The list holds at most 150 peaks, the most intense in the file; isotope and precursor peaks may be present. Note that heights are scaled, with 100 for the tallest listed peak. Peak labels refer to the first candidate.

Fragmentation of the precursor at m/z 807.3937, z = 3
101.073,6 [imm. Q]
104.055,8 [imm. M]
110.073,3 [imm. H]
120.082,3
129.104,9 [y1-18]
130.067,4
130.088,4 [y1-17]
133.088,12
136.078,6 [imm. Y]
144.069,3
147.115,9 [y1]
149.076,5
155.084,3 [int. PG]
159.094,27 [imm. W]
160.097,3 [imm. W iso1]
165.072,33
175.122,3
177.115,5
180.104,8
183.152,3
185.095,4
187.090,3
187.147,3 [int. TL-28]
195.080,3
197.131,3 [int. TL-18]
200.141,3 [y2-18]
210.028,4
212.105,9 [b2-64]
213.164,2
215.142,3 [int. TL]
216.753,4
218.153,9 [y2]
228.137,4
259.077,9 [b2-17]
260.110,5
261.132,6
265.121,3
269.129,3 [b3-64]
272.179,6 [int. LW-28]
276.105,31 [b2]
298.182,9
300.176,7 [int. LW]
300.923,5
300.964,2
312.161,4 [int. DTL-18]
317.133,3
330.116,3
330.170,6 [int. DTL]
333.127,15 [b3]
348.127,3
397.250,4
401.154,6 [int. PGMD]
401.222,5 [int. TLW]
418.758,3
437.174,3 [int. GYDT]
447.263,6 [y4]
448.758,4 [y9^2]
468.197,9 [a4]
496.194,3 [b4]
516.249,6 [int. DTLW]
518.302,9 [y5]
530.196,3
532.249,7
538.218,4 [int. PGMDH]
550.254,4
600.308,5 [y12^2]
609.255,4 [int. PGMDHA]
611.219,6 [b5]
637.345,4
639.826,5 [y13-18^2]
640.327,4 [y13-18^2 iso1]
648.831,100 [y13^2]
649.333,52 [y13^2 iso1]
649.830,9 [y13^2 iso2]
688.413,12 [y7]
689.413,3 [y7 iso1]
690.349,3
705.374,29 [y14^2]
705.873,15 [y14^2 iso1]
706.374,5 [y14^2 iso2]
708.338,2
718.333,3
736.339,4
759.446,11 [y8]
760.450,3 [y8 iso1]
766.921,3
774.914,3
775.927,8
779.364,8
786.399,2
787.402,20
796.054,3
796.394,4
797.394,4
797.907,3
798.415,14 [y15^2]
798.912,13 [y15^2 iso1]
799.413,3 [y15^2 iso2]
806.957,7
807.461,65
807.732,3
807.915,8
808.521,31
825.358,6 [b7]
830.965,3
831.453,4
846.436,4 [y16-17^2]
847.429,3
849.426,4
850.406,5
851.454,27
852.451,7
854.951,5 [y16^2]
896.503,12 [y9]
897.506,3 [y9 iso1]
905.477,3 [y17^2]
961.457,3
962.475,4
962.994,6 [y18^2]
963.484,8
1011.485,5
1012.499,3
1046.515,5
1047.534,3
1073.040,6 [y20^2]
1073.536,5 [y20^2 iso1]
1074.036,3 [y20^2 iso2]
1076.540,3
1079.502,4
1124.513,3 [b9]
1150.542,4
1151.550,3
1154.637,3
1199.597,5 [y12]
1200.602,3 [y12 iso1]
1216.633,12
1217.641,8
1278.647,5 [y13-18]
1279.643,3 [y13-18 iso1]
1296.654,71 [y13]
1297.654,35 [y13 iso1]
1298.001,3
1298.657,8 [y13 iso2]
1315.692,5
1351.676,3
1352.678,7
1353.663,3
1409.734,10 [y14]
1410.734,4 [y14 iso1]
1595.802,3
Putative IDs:
1) M[+15.9949]QGYDTLWLPGMDHAGIATQAK | 99%
Elemental formula: C106H162N28O33S2
Theoretical neutral mass: 2419.1301 Da
Intensity explained: 60%
Bond coverage: 16 of 21

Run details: Recorded for this sample: material: bacterial cells; medium: meat simulation medium; time: exponential growth phase. The digestion used trypsin. Fragmentation was carried out by HCD, with Q Exactive HF-X as the instrument.